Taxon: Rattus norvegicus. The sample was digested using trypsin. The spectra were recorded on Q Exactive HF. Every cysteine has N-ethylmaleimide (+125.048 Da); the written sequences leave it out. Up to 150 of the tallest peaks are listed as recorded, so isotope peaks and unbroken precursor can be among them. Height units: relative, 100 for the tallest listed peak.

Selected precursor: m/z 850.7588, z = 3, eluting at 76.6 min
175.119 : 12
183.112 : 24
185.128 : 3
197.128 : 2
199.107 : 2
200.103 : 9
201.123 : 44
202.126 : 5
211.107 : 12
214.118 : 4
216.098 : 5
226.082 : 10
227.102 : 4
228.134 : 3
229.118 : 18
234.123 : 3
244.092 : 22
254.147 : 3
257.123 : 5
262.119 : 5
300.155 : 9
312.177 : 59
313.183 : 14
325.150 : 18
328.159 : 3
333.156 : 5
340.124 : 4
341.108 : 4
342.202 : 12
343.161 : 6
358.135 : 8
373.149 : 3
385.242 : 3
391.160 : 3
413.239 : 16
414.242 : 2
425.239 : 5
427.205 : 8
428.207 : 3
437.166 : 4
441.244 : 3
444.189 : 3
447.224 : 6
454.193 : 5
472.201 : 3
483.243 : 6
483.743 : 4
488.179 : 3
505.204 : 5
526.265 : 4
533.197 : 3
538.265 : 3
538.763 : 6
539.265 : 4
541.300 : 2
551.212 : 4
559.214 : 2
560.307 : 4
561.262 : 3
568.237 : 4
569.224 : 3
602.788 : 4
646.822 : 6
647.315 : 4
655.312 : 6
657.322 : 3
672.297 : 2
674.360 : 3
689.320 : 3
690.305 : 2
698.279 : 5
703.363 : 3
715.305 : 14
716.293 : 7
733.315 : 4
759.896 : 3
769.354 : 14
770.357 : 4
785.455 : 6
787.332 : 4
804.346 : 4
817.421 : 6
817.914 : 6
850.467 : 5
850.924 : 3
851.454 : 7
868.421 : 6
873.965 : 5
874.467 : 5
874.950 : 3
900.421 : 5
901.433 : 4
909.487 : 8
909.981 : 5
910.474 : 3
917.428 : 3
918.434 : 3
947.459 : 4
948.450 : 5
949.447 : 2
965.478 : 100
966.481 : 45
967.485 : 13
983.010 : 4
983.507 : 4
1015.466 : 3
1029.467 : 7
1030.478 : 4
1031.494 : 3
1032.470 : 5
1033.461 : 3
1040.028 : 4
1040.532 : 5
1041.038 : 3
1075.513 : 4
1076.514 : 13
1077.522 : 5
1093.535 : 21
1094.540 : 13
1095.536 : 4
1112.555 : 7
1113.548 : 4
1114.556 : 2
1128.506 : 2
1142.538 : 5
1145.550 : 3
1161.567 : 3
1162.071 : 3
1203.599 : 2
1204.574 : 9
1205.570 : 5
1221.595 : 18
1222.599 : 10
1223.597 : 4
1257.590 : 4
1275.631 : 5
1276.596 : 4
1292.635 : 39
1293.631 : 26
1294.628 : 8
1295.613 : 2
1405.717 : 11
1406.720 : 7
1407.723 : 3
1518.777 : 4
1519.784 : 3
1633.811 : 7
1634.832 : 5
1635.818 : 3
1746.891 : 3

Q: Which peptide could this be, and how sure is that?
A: EVNENFAIDLIAQQPVNEVDHR 0.99

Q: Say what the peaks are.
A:
* 175.119 = y1
* 185.128 = int. AI
* 197.128 = int. PV
* 200.103 = int. AQ
* 201.123 = a2
* 202.126 = a2 iso1
* 211.107 = b2-H2O
* 214.118 = int. VN
* 216.098 = int. NE-CO
* 226.082 = int. NE-H2O
* 229.118 = b2
* 234.123 = int. NF-CO
* 244.092 = int. NE
* 257.123 = int. QQ
* 262.119 = int. NF
* 300.155 = int. AID
* 312.177 = y2
* 313.183 = y2 iso1
* 325.150 = b3-H2O
* 328.159 = y5 2+
* 333.156 = int. NFA
* 340.124 = int. NEN-H2O
* 342.202 = int. IDL
* 343.161 = b3
* 358.135 = int. NEN
* 373.149 = int. ENF-H2O
* 391.160 = int. ENF
* 413.239 = int. AIDL
* 414.242 = int. AIDL iso1
* 427.205 = y3
* 428.207 = y3 iso1
* 441.244 = int. IAQQ
* 447.224 = int. FAID
* 454.193 = b4-H2O
* 472.201 = b4
* 483.243 = y8 2+
* 483.743 = y8 2+ iso1
* 505.204 = int. NENF
* 526.265 = y4
* 538.265 = y9-H2O 2+
* 538.763 = y9-NH3 2+
* 539.265 = y9-NH3 2+ iso1
* 568.237 = b5-H2O
* 569.224 = b5-NH3
* 602.788 = y10-NH3 2+
* 646.822 = y11 2+
* 655.312 = y5
* 703.363 = y12 2+
* 715.305 = b6-H2O
* 716.293 = b6-NH3
* 733.315 = b6
* 759.896 = y13 2+
* 769.354 = y6
* 770.357 = y6 iso1
* 787.332 = b7-NH3
* 804.346 = b7
* 817.421 = y14 2+
* 868.421 = y7
* 873.965 = y15 2+
* 874.467 = y15 2+ iso1
* 900.421 = b8-NH3
* 909.487 = y16 2+
* 909.981 = y16 2+ iso1
* 917.428 = b8
* 918.434 = b8 iso1
* 947.459 = y8-H2O
* 948.450 = y8-NH3
* 949.447 = y8-NH3 iso1
* 965.478 = y8
* 966.481 = y8 iso1
* 967.485 = y8 iso2
* 983.010 = y17 2+
* 983.507 = y17 2+ iso1
* 1032.470 = b9
* 1040.028 = y18 2+
* 1040.532 = y18 2+ iso1
* 1041.038 = y18 2+ iso2
* 1075.513 = y9-H2O
* 1076.514 = y9-NH3
* 1077.522 = y9-NH3 iso1
* 1093.535 = y9
* 1094.540 = y9 iso1
* 1095.536 = y9 iso2
* 1128.506 = b10-NH3
* 1145.550 = b10
* 1161.567 = y20 2+
* 1162.071 = y20 2+ iso1
* 1203.599 = y10-H2O
* 1204.574 = y10-NH3
* 1205.570 = y10-NH3 iso1
* 1221.595 = y10
* 1222.599 = y10 iso1
* 1223.597 = y10 iso2
* 1275.631 = y11-NH3
* 1292.635 = y11
* 1293.631 = y11 iso1
* 1294.628 = y11 iso2
* 1405.717 = y12
* 1406.720 = y12 iso1
* 1407.723 = y12 iso2
* 1518.777 = y13
* 1519.784 = y13 iso1
* 1633.811 = y14
* 1746.891 = y15

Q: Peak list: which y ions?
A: y1, y2, y3, y4, y5, y6, y7, y8, y9, y10, y11, y12, y13, y14, y15, y16, y17, y18 and y20.